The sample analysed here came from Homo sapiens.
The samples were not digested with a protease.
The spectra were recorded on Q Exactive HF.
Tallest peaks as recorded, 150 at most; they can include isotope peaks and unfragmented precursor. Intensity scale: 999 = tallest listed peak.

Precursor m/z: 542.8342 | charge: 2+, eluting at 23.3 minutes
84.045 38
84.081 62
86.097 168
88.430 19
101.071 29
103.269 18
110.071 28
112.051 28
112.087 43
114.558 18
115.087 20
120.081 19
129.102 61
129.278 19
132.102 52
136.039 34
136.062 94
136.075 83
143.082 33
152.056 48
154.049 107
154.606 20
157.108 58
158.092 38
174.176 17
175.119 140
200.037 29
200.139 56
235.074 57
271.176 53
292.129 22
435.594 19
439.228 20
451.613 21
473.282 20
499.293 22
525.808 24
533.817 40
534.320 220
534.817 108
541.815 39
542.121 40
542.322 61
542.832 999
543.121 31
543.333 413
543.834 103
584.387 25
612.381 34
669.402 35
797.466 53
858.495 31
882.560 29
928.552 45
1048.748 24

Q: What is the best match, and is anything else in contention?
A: {"RTQLLGQLR": "99%"}

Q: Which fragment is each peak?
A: 84.045 imm(Q-NH3) | 86.097 imm(L/I) | 101.071 imm(Q) | 112.087 imm(R-NH3) | 157.108 y1-H2O | 158.092 y1-NH3 | 175.119 y1 | 271.176 y2-NH3 | 473.282 y4 | 499.293 b4 | 534.320 p-NH3^2 | 534.817 p-NH3^2 M+1 | 542.832 p^2 | 543.333 p^2 M+1 | 543.834 p^2 M+2 | 584.387 a5 | 612.381 b5 | 669.402 b6 | 797.466 b7 | 928.552 y8

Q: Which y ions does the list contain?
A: y1, y4 and y8.